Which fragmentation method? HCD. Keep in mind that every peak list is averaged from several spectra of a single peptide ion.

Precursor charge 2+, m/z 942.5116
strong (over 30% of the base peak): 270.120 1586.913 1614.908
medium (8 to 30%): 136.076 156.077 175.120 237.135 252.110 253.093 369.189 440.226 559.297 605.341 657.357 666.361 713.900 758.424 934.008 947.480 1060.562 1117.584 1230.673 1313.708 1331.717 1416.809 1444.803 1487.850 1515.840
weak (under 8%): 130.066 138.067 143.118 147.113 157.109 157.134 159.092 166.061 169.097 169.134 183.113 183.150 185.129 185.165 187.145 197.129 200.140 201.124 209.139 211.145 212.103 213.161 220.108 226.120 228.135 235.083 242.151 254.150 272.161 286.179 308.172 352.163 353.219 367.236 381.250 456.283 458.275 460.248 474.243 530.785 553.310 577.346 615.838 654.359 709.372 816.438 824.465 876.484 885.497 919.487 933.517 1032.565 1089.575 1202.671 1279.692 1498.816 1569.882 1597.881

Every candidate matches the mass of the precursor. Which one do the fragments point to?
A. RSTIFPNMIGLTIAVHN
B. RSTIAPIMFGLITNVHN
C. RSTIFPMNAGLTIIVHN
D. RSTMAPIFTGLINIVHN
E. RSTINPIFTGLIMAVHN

RSTIFPNMIGLTIAVHN, candidate A.

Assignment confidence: 99%
Ions assigned:
270.120  y_2
369.189  y_3
440.226  y_4
553.310  y_5
654.359  y_6
824.465  y_8
1279.692  y_12
458.275  b_4
605.341  b_5
816.438  b_7
947.480  b_8
474.243  b_8^2
1060.562  b_9
530.785  b_9^2
1117.584  b_10
559.297  b_10^2
1230.673  b_11
615.838  b_11^2
1331.717  b_12
666.361  b_12^2
1444.803  b_13
1515.840  b_14
758.424  b_14^2
1614.908  b_15
876.484  b_16^2
252.110  y_2-H2O
253.093  y_2-NH3
352.163  y_3-NH3
1313.708  b_12-H2O
657.357  b_12-H2O^2
1498.816  b_14-NH3
1597.881  b_15-NH3
577.346  a_5
919.487  a_8
1032.565  a_9
1089.575  a_10
1202.671  a_11
1416.809  a_13
1487.850  a_14
1586.913  a_15
933.517  precursor-H2O^2
934.008  precursor-NH3^2
157.134  IA-CO internal
185.129  IA internal
209.139  VH-CO internal
212.103  PN internal
237.135  VH internal
254.150  GLT-H2O internal
272.161  GLT internal
286.179  TIA internal
308.172  AVH internal